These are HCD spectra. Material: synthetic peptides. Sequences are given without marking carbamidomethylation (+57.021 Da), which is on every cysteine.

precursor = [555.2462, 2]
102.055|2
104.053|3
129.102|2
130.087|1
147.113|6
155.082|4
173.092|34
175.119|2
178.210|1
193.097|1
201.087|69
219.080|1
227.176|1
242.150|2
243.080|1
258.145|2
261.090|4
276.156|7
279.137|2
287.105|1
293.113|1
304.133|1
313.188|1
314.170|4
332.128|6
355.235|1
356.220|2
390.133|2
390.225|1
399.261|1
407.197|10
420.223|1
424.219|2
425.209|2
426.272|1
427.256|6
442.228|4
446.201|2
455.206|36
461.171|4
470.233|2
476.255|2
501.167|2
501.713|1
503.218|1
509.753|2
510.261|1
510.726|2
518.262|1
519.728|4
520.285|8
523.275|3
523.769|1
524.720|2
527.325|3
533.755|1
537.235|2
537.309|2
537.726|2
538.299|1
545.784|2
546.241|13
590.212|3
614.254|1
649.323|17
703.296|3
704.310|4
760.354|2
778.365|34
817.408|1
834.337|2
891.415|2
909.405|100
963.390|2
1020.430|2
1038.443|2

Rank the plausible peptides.
AEMEELMEK, confident, 99%

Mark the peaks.
147.113: y1; 276.156: y2; 407.197: y3; 520.285: y4; 649.323: y5; 778.365: y6; 909.405: y7; 455.206: y7²⁺; 1038.443: y8; 519.728: y8²⁺; 201.087: b2; 332.128: b3; 461.171: b4; 590.212: b5; 703.296: b6; 834.337: b7; 129.102: y1-H2O; 130.087: y1-NH3; 258.145: y2-H2O; 760.354: y6-H2O; 446.201: y7-H2O²⁺; 1020.430: y8-H2O; 510.726: y8-H2O²⁺; 173.092: a2; 304.133: a3; 546.241: p-H2O²⁺; 243.080: internal EM-H2O; 261.090: internal EM; 390.133: internal EME; 503.218: internal MEEL; 102.055: imm(E); 104.053: imm(M)

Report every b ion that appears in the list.
b2, b3, b4, b5, b6 and b7.